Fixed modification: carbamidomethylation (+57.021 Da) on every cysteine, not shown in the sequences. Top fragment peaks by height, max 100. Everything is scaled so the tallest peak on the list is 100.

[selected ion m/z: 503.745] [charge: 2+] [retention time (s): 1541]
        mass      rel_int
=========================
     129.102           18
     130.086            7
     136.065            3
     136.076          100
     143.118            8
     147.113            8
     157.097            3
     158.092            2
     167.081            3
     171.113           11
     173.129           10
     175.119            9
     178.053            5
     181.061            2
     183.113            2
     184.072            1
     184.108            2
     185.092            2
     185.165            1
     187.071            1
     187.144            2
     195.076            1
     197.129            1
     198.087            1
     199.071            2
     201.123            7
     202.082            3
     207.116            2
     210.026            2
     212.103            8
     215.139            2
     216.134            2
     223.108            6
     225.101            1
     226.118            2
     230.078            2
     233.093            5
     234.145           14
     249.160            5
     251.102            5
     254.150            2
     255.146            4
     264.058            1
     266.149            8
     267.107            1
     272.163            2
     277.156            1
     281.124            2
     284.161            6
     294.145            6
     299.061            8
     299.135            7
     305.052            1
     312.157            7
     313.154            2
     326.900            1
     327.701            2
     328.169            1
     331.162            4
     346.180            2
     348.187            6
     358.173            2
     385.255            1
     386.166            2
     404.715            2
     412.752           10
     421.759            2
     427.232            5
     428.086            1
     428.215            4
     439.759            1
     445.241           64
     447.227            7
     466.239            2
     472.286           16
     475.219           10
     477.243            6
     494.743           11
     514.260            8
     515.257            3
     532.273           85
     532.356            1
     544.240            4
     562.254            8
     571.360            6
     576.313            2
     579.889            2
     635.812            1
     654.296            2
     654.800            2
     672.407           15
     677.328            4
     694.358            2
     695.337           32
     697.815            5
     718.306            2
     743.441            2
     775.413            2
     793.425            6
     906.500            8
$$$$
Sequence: [Gln->pyro-Glu]-QSIYSPNSK 99%
Matched intensity: 72%; Backbone bonds with an ion: 7 of 8; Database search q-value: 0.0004; Protein: Nuclear pore complex protein DDB_G0274915 (DDB_G0274915, Q555D2); Protein positions: 345-353
Ions assigned: 147.113 [y(1)], 234.145 [y(2)], 348.187 [y(3)], 445.241 [y(4)], 532.273 [y(5)], 695.337 [y(6)], 404.715 [y(7)^2+], 199.071 [b(2)], 312.157 [b(3)], 475.219 [b(4)], 562.254 [b(5)], 129.102 [y(1)-H2O], 130.086 [y(1)-NH3], 216.134 [y(2)-H2O], 331.162 [y(3)-NH3], 427.232 [y(4)-H2O], 428.215 [y(4)-NH3], 514.260 [y(5)-H2O], 677.328 [y(6)-H2O], 181.061 [b(2)-H2O], 294.145 [b(3)-H2O], 544.240 [b(5)-H2O], 284.161 [a(3)], 447.227 [a(4)], 494.743 [p-H2O^2+], 157.097 [internal-SP-CO], 167.081 [internal-SP-H2O], 173.129 [internal-SI-CO], 183.113 [internal-SI-H2O], 184.072 [internal-NS-H2O], 184.108 [internal-PN-CO], 185.092 [internal-SP], 201.123 [internal-SI], 202.082 [internal-NS], 212.103 [internal-PN], 223.108 [internal-YS-CO], 233.093 [internal-YS-H2O], 249.160 [internal-IY-CO], 251.102 [internal-YS], 277.156 [internal-IY], 281.124 [internal-SPN-H2O], 299.135 [internal-SPN], 386.166 [internal-SPNS], 136.076 [imm(Y)]

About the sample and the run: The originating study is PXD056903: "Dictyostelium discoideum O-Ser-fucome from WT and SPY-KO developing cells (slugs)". Sample origin: Dictyostelium discoideum. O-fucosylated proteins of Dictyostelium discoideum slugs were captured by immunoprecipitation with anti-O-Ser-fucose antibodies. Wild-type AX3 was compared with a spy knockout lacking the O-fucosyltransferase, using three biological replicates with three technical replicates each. Conditions of this sample: strain: AX3; genotype: wild type; treatment: immunoprecipitation with anti-O-Ser-fucose antibody; extract: anti-FOS immunoprecipitate. Digestion was done with trypsin. Spectra from Q Exactive Plus, fragmentation method HCD.